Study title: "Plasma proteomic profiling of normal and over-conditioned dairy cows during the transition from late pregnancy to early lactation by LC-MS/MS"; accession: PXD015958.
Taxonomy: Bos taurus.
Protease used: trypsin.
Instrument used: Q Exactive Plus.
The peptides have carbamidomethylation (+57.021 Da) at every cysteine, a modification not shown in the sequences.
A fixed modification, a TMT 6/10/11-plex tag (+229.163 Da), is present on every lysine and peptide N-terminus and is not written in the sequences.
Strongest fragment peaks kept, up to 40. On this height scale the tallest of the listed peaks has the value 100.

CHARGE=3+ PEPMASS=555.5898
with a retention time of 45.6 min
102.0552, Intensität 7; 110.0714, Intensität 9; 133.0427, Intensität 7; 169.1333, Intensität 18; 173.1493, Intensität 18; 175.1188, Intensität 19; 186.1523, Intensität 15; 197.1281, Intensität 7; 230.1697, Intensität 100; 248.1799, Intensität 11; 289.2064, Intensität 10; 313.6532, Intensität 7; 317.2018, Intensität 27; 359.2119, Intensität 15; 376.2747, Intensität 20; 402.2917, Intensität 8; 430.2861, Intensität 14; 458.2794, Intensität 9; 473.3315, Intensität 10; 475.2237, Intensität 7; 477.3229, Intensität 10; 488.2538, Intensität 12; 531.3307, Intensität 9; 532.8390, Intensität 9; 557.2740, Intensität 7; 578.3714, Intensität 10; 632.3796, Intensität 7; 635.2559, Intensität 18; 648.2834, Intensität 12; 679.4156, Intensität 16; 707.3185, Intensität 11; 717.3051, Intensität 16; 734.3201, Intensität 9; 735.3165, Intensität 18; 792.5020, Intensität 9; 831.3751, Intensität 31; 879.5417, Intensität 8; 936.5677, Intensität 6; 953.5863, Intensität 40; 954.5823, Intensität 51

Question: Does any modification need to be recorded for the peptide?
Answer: No, none.

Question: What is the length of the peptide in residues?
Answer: It has 12 residues.

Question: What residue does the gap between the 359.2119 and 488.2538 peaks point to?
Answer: The spacing comes out at 129.0419. That corresponds to glutamate (E), residue mass 129.0426.

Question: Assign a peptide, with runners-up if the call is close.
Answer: EECSVPVCGQDR (confidence 99%)

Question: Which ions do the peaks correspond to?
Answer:
ion	m/z
imm E	102.0552
imm C(cam)	133.0427
y1	175.1188
tag ion	230.1697
b1	359.2119
y4	475.2237
b2	488.2538
y5	635.2559
b3	648.2834
a4	707.3185
b4-H2O	717.3051
y6	734.3201
b4	735.3165
y7	831.3751

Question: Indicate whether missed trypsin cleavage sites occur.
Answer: No.

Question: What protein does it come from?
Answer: Prothrombin (F2, P00735), residues 180 to 191.